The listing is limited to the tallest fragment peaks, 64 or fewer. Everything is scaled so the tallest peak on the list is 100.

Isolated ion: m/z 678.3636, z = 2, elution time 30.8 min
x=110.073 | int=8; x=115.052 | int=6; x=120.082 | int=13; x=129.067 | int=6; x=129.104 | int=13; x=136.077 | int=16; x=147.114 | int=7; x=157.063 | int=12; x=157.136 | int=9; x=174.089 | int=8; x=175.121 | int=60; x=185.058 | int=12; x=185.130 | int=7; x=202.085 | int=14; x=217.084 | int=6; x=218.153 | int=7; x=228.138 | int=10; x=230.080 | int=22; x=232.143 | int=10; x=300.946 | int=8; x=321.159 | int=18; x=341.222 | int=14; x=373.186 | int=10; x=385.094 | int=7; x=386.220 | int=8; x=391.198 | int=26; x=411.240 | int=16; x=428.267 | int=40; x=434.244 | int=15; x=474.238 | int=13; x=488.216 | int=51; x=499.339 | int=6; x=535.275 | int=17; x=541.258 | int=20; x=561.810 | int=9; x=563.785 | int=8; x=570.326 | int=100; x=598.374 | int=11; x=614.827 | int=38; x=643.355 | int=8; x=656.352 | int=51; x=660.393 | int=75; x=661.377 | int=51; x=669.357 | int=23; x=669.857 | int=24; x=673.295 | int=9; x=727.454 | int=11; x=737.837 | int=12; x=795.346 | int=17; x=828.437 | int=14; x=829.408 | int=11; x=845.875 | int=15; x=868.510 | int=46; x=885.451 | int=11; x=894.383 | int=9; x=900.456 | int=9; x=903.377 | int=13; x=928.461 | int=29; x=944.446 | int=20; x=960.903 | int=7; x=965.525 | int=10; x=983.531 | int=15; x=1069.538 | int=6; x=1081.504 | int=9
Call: TDRDGNVAVPVGR (confidence 99%)
PTMs: none; Share of listed intensity explained: 39%; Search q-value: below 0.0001; Neutral mass: 1354.713 Da; Order not fixed by the main ion series: T1-D2, G5-V7, A8-V9, P10-V11
Assigned peaks:
* 570.326 = y11^2
* 175.121 = y1
* 488.216 = b4
* 868.510 = y9
* 428.267 = y4
* 928.461 = b9
* 669.857 = precursor-NH3^2
* 669.357 = precursor-H2O^2
* 411.240 = y4-NH3
* 983.531 = y10
* 598.374 = y6
* 232.143 = y2
* 965.525 = y10-H2O
* 373.186 = b3
* 561.810 = y11-NH3^2
* 217.084 = b2

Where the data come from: Sample details: material: bacterial cells; medium: meat simulation medium; time: exponential growth phase. Enzymatic digestion was performed using trypsin. Peptides were fragmented with HCD and the spectra were recorded on Q Exactive HF-X.